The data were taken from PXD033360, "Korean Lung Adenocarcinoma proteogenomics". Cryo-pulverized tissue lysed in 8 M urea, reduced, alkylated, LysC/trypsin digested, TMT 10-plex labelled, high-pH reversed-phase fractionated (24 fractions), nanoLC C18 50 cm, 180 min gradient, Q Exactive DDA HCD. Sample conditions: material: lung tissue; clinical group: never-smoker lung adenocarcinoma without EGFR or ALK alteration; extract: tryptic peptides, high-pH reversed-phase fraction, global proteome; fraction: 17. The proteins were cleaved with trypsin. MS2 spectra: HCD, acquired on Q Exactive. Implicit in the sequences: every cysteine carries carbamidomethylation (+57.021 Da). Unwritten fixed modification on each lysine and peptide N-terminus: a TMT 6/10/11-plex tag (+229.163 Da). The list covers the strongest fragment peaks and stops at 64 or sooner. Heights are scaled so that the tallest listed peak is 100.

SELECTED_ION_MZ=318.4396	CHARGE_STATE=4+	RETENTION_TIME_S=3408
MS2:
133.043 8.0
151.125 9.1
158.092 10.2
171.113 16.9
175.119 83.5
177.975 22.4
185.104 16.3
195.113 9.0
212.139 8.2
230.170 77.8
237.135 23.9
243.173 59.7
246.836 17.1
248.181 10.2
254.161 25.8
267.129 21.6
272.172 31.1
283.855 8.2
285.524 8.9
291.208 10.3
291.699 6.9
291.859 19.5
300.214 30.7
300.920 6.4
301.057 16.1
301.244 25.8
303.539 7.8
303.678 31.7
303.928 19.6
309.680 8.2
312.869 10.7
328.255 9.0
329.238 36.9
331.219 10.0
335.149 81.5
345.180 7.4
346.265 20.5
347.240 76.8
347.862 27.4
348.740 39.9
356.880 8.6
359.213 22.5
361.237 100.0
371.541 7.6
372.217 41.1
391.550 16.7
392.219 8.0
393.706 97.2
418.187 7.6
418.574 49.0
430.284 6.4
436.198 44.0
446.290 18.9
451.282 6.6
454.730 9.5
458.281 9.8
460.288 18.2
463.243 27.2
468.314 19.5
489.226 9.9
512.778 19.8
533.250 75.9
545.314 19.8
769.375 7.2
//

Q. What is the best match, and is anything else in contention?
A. VRPRPTCR (99%)

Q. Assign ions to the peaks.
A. 133.043 is immonium C(cam) | 158.092 is y1-NH3+ | 175.119 is y1+ | 230.170 is tag ion | 243.173 is b2++ | 246.836 is b4+++ | 254.161 is internal RP | 267.129 is y4++ | 291.699 is b3++ | 301.244 is a1+ | 312.869 is b6+++ | 329.238 is b1+ | 335.149 is y2+ | 345.180 is y5++ | 361.237 is b4-NH3++ | 393.706 is y6++ | 418.187 is y3-H2O+ | 436.198 is y3+ | 460.288 is b6-NH3++ | 463.243 is y7-NH3++ | 468.314 is b2-NH3+ | 533.250 is y4+ | 769.375 is y6-NH3+